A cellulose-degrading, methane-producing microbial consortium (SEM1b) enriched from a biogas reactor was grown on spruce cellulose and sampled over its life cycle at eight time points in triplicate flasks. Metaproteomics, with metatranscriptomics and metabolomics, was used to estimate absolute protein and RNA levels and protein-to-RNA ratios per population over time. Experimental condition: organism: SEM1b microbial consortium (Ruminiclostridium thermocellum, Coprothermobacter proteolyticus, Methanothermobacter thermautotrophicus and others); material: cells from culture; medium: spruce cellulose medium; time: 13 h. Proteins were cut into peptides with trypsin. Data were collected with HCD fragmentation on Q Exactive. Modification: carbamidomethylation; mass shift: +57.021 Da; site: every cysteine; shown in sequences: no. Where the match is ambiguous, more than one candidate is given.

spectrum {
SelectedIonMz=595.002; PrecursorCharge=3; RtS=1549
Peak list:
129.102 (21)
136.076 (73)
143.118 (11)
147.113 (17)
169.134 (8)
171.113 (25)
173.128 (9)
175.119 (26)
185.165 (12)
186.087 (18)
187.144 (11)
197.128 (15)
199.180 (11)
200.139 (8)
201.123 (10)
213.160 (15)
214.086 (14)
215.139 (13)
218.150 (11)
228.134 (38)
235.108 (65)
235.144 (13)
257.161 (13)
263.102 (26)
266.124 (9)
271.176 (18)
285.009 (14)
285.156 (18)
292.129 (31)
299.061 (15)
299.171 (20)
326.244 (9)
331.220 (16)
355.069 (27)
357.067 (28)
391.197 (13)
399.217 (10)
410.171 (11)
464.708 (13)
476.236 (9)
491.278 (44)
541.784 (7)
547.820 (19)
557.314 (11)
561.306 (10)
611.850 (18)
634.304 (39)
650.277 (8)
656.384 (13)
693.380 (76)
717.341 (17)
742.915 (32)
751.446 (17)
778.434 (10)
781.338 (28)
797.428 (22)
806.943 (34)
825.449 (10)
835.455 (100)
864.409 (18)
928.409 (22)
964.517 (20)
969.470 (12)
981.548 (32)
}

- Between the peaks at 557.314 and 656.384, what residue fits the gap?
  Gap 99.070: valine (V), residue mass 99.068.

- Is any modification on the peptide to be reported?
  No modification to report.

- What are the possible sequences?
  IGGAVYQIPVEVPERR
Est. probability: 99%

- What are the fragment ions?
  immonium Y (136.076), a2+ (143.118), int PV-CO (169.134), b2+ (171.113), y1+ (175.119), int GGA (186.087), int PV (197.128), a3+ (200.139), b3+ (228.134), a4+ (271.176), int GGAV (285.156), int YQ (292.129), b4+ (299.171), y2+ (331.220), int VYQ (391.197), y8++ (491.278), y9++ (547.820), y4+ (557.314), b6+ (561.306), y10++ (611.850), y5+ (656.384), y11++ (693.380), y12++ (742.915), y13++ (778.434), y14++ (806.943), y15++ (835.455), y8-NH3+ (964.517), y8+ (981.548)
Probable second peptide in the scan: DFFM(ox)SAEEAK, 2+, precursor 595.76. Ions: y1+ (147.113), y2+ (218.150), b2+ (263.102), b3+ (410.171), y4+ (476.236), y6+ (634.304), y7+ (781.338), y8+ (928.409)